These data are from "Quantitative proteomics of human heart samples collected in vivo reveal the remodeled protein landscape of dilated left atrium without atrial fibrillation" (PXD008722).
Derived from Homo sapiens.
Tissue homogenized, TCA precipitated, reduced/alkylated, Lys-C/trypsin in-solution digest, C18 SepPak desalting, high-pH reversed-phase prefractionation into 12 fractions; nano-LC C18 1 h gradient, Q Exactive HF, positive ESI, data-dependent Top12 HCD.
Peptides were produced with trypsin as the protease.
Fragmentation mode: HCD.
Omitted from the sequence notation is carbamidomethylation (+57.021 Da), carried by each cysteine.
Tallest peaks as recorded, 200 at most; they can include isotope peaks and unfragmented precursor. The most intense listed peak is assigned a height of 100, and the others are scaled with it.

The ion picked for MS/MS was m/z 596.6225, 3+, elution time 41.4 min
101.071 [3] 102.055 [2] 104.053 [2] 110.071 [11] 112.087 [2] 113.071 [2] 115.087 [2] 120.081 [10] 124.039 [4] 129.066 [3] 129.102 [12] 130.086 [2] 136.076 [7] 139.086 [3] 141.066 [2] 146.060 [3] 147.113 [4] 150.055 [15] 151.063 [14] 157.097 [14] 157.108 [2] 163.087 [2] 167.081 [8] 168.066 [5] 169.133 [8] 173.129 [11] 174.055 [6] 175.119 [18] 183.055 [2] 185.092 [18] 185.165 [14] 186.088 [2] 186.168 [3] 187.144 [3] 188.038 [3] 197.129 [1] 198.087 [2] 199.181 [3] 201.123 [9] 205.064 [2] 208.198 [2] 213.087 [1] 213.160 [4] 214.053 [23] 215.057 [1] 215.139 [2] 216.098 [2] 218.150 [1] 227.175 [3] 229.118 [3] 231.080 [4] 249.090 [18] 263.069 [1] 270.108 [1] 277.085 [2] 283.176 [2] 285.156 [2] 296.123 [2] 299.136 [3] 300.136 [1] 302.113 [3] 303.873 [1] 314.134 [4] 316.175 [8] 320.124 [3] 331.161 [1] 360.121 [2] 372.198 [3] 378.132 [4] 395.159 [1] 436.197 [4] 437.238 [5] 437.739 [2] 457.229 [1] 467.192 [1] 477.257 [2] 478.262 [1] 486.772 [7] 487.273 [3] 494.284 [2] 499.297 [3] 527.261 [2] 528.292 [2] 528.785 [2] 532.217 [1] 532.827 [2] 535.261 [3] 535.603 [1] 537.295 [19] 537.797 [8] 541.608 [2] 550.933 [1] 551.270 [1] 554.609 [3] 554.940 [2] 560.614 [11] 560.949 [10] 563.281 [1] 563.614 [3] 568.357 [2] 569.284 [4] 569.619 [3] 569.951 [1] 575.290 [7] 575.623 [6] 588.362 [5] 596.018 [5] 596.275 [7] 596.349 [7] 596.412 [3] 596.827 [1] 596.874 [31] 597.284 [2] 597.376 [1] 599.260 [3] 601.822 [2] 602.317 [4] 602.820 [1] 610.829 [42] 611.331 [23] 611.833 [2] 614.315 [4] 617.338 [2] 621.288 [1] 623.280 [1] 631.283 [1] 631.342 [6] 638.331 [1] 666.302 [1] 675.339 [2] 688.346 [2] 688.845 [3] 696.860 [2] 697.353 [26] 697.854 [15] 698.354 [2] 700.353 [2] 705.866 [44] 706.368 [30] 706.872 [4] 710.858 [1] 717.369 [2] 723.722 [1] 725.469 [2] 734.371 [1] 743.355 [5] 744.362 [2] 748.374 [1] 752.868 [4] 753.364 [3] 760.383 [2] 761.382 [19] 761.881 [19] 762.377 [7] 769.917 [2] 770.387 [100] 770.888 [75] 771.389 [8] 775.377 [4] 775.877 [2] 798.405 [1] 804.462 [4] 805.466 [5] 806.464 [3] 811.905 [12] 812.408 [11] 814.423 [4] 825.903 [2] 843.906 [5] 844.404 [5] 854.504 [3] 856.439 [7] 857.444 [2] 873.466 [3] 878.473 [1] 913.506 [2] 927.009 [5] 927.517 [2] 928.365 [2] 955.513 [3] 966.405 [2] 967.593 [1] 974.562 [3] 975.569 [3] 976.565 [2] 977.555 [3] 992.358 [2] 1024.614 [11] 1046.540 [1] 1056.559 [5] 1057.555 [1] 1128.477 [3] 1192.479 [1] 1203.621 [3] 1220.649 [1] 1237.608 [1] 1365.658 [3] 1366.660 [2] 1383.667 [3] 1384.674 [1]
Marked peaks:
175.119  y1 +R
494.284  y3 +YR
631.342  y4 +H
316.175  y4^2
760.383  y5 +E
873.466  y6 +L
437.238  y6^2
486.772  y7^2 +V
537.295  y8^2 +T
1220.649  y9 +F
610.829  y9^2
705.866  y10^2 +W[+3.9949]
770.387  y11^2 +E
843.906  y12^2 +M[+15.9949]
249.090  b2 +TM[+15.9949]
378.132  b3 +E
157.108  y1-H2O
477.257  y3-NH3
614.315  y4-NH3
743.355  y5-NH3
856.439  y6-NH3
955.513  y7-NH3
1056.559  y8-NH3
528.292  y8-H2O^2
528.785  y8-NH3^2
1203.621  y9-NH3
601.822  y9-H2O^2
602.317  y9-NH3^2
696.860  y10-H2O^2
697.353  y10-NH3^2
761.382  y11-H2O^2
811.905  y12-CH4SO^2
185.092  b2-CH4SO
231.080  b2-H2O
314.134  b3-CH4SO
360.121  b3-H2O
575.290  precursor-CH4SO^3
173.129  internal-TV-CO
185.165  internal-VL-CO
201.123  internal-TV
213.160  internal-VL
277.085  internal-M[+15.9949]E
302.113  internal-EW[+3.9949]-H2O
320.124  internal-EW[+3.9949]
457.229  internal-HYR
467.192  internal-EW[+3.9949]F
102.055  imm E
104.053  imm M
110.071  imm H
112.087  imm R-NH3
120.081  imm F
136.076  imm Y
186.168  internal-VL-CO+i
437.739  y6^2+i
478.262  y3-NH3+i
487.273  y7^2+i
537.797  y8^2+i
575.623  precursor-CH4SO^3+i
602.820  y9-NH3^2+i
611.331  y9^2+i
611.833  y9^2+2i
697.854  y10-NH3^2+i
698.354  y10-NH3^2+2i
706.368  y10^2+i
706.872  y10^2+2i
744.362  y5-NH3+i
761.881  y11-H2O^2+i
762.377  y11-H2O^2+2i
770.888  y11^2+i
771.389  y11^2+2i
812.408  y12-CH4SO^2+i
844.404  y12^2+i
857.444  y6-NH3+i
1057.555  y8-NH3+i
ID: TM[+15.9949]EW[+3.9949]FTVLEHYRR
Certainty: highly likely
Modified residues: oxidation on M2 and oxidation to kynurenine on W4 | Molecular formula: C80H118N22O23S | Error: -0.2 ppm | Matched intensity: 63% | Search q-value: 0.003